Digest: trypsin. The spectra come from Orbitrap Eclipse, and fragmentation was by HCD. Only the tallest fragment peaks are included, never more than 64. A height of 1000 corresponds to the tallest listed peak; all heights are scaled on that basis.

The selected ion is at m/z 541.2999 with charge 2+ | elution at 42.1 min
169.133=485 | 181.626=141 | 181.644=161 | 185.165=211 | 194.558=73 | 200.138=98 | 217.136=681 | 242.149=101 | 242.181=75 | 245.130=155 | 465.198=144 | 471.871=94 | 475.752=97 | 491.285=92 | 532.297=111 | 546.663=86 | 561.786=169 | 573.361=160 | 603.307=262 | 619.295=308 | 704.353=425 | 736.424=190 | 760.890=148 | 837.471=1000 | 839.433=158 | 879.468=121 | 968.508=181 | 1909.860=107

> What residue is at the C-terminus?
Lysine, K.

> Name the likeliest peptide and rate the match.
IMTYAEILK
Match confidence: 99%

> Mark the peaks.
217.14  a2
245.13  b2
465.20  internal-TYAE
475.75  y8-H2O^2
532.30  precursor-H2O^2
573.36  y5
736.42  y6
837.47  y7
968.51  y8

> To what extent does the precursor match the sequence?
Referenced to the computed m/z of 541.3017, the error is -3.4 ppm.

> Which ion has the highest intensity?
m/z 837.471 represents y7, namely the last 7 residues (TYAEILK), charge 1+.

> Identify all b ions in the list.
b2.

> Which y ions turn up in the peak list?
y5, y6, y7 and y8.